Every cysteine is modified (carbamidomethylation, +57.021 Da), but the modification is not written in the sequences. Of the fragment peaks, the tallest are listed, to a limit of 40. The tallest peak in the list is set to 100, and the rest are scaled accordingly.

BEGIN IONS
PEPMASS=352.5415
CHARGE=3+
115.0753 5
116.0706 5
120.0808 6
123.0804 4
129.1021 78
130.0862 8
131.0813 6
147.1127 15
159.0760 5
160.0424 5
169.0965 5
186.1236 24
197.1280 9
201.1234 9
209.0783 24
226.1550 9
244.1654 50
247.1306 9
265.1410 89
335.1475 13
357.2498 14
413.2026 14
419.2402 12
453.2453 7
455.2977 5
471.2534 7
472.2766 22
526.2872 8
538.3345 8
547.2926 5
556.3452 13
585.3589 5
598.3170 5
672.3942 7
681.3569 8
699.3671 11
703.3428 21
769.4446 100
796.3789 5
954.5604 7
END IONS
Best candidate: TGKPSLDLPK
Estimated confidence: 99%
PTMs: none
Calculated mass: 1054.6023 Da
Matched intensity: 63%
Backbone bonds with an ion: 9 of 9
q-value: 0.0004
Residues whose order the peaks leave open: none
Peaks accounted for: 147.11 -> y1, 244.17 -> y2, 357.25 -> y3, 472.28 -> y4, 585.36 -> y5, 672.39 -> y6, 769.44 -> y7, 954.56 -> y9, 159.08 -> b2, 471.25 -> b5, 699.37 -> b7, 129.10 -> y1-H2O, 130.09 -> y1-NH3, 226.16 -> y2-H2O, 453.25 -> b5-H2O, 681.36 -> b7-H2O, 131.08 -> a2, 186.12 -> internal GK, 201.12 -> internal SL, 413.20 -> internal PSLD, 526.29 -> internal PSLDL

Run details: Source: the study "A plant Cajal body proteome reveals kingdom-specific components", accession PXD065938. The sample is from Nicotiana benthamiana. Sample details: material: leaf nuclear fractions and isolated Cajal bodies; extract: fluorescence-activated sorted nuclei and particles, crosslink reversed; method: label-free, Orbitrap Exploris 480, top20 HCD; pooled peak list. The protease used was trypsin. Fragment peaks have been charge-reduced to 1+ wherever their charge could be determined.